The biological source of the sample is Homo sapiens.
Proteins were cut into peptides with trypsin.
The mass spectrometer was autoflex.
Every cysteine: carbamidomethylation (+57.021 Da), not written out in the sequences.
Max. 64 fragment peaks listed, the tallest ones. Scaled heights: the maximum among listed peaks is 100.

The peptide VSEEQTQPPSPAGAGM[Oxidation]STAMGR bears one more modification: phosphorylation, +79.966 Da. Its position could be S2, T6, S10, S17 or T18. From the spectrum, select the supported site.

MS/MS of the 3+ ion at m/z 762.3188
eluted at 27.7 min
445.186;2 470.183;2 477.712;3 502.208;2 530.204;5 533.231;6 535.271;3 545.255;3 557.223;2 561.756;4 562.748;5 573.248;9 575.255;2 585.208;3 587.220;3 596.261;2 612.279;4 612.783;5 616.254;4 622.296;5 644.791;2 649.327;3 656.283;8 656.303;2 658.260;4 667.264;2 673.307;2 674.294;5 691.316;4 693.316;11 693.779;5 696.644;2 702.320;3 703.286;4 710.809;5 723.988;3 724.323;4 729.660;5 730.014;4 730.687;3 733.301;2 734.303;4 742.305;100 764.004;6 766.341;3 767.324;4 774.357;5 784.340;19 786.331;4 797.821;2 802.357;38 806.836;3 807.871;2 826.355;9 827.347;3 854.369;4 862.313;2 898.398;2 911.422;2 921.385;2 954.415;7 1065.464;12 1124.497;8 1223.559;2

b6 at 674.294, y15++ at 742.305 and b7 at 802.357 will fit S10 but will not fit T6. Judged by y6 at 622.296, y8 at 826.355 and y10 at 954.415, the fit is to S10 and not to S17. The ions b5 at 573.248, y15++ at 742.305 and b7 at 802.357 fit S10 and not S2. S10 is the site: VSEEQTQPPS[Phospho]PAGAGM[Oxidation]STAMGR.

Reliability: confident
Matched peaks:
- 535.271: y5
- 622.296: y6
- 826.355: y8
- 954.415: y10
- 477.712: y10++
- 561.756: y12++
- 693.779: y14++
- 742.305: y15++
- 445.186: b4
- 573.248: b5
- 674.294: b6
- 802.357: b7
- 596.261: y13-H3PO4++
- 644.791: y14-H3PO4++
- 693.316: y15-H3PO4++
- 733.301: y15-H2O++
- 797.821: y16-NH3++
- 807.871: y17-H3PO4++
- 656.283: b6-H2O
- 784.340: b7-H2O
- 1065.464: b10-H3PO4
- 545.255: a5
- 774.357: a7
- 729.660: precursor-H3PO4+++
- 530.204: PPS[Phospho]PA internal
- 587.220: PPS[Phospho]PAG internal